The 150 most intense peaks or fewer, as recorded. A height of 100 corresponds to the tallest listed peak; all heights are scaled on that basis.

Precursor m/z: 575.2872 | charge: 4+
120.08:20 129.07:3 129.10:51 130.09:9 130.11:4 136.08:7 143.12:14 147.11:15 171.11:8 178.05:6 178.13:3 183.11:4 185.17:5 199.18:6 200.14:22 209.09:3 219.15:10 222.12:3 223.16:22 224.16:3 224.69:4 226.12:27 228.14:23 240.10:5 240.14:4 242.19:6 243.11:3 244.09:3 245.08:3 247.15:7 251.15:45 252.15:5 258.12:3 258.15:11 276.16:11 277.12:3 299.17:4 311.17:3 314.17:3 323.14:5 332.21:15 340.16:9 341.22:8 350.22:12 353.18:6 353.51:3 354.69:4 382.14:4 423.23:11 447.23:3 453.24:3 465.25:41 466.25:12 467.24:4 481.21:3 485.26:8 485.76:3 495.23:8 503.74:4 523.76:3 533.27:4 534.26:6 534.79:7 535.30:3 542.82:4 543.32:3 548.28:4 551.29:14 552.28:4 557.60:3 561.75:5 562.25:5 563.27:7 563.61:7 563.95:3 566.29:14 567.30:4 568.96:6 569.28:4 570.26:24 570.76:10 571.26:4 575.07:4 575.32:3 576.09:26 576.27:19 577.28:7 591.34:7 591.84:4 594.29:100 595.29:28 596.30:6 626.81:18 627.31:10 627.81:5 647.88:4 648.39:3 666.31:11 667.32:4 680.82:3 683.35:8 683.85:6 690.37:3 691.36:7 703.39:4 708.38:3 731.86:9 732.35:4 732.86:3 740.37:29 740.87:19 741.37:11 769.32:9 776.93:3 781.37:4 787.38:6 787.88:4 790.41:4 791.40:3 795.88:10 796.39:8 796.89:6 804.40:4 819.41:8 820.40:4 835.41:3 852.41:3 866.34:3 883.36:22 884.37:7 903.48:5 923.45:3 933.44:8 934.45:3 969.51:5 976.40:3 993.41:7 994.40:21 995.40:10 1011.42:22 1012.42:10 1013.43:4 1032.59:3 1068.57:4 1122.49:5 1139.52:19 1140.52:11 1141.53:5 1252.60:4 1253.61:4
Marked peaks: 147.11 (y_1+ +K), 276.16 (y_2+ +E), 423.23 (y_3+ +F), 551.29 (y_4+ +Q), 666.31 (y_5+ +D), 769.32 (y_6+ +C), 883.36 (y_7+ +N), 1011.42 (y_8+ +Q), 1139.52 (y_9+ +K), 570.26 (y_9++), 1252.60 (y_10+ +I), 626.81 (y_10++), 683.35 (y_11++ +L), 740.37 (y_12++ +N), 804.40 (y_13++ +Q), 568.96 (y_14+++ +P), 251.15 (b_2+ +HL), 350.22 (b_3+ +V), 465.25 (b_4+ +D), 594.29 (b_5+ +E), 933.44 (b_8+ +PQN), 523.76 (b_9++ +L), 129.10 (y_1-H2O+), 130.09 (y_1-NH3+), 258.15 (y_2-H2O+), 533.27 (y_4-H2O+), 534.26 (y_4-NH3+), 866.34 (y_7-NH3+), 993.41 (y_8-H2O+), 994.40 (y_8-NH3+), 1122.49 (y_9-NH3+), 561.75 (y_9-NH3++), 731.86 (y_12-NH3++), 795.88 (y_13-NH3++), 332.21 (b_3-H2O+), 447.23 (b_4-H2O+), 223.16 (a_2+), 566.29 (a_5+), 200.14 (int(NL-CO)), 226.12 (int(PQ)), 228.14 (int(NL)), 242.19 (int(IK)), 243.11 (int(QN)), 244.09 (int(DQ)), 245.08 (int(DE)), 277.12 (int(FE)), 340.16 (int(PQN)), 341.22 (int(NLI)), 120.08 (immonium F), 130.11 (y_1-H2O+ isotope), 224.16 (a_2+ isotope), 252.15 (b_2+ isotope), 466.25 (b_4+ isotope), 552.28 (y_4+ isotope), 562.25 (y_9-NH3++ isotope), 567.30 (a_5+ isotope), 570.76 (y_9++ isotope), 571.26 (y_9++ 2nd isotope), 595.29 (b_5+ isotope), 596.30 (b_5+ 2nd isotope), 627.31 (y_10++ isotope), 627.81 (y_10++ 2nd isotope), 667.32 (y_5+ isotope), 683.85 (y_11++ isotope), 732.35 (y_12-NH3++ isotope), 740.87 (y_12++ isotope), 741.37 (y_12++ 2nd isotope), 796.39 (y_13-NH3++ isotope), 796.89 (y_13-NH3++ 2nd isotope), 884.37 (y_7+ isotope), 934.45 (b_8+ isotope), 995.40 (y_8-NH3+ isotope), 1012.42 (y_8+ isotope), 1013.43 (y_8+ 2nd isotope), 1140.52 (y_9+ isotope), 1253.61 (y_10+ isotope)
First choice: HLVDEPQNLIKQNCDQFEK [99%]
PTMs: none
Molecular formula: C99H156N28O33S
Theoretical neutral mass: 2297.1110 Da
Mass error: +3.8 ppm
Matched intensity: 72%
Protein: Albumin (ALB, P02769)

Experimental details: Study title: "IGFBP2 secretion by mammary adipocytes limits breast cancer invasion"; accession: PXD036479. Biological source: Homo sapiens. Conditions of this sample: material: conditioned medium; extract: GFP-trap immunoprecipitation after DTBP cross-linking. Cleaved with trypsin. Spectra were acquired by HCD fragmentation; the instrument was Q Exactive HF.